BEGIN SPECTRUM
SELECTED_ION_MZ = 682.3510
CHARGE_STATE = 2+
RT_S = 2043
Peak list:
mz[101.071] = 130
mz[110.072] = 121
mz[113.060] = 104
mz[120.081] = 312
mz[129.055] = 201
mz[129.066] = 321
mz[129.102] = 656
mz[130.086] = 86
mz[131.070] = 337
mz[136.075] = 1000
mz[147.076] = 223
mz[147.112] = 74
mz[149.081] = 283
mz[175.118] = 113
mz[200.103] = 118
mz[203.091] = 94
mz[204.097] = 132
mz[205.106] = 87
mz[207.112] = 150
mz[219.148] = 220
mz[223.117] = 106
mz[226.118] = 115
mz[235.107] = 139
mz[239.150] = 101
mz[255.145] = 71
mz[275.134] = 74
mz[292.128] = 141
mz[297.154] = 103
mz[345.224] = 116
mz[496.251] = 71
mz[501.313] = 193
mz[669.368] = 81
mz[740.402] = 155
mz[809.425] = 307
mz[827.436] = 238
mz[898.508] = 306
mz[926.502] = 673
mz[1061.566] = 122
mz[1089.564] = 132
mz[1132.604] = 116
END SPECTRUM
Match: VRPASSAASVYAGAG
Estimated probability: 0.99
Modified residues: none; Calculated monoisotopic mass: 1362.6892 Da; Intensity explained: 51%; Bonds covered: 7 of 14; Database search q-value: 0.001; Protein: Keratin, type I cytoskeletal 18 (Krt18, P05784); Neutral mass: 1362.687 Da; Peptide ends: one end was not made by the enzyme; Stretches of unproven order: V1-A7, A14-G15
Assignments:
y2-H2O 129.066
imm(Y) 136.075
y2 147.076
int. AGA 200.103
y3 204.097
b2-NH3 239.150
y4 275.134
int. YAG 292.128
b7 669.368
b8 740.402
b9-H2O 809.425
b9 827.436
a10 898.508
b10 926.502
a11 1061.566
b11 1089.564

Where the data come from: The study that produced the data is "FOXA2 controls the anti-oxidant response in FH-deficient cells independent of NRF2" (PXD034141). Species of origin: Mus musculus. Digestion was done with trypsin. The peptide ions were fragmented by HCD; the mass spectrometer was Q Exactive HF.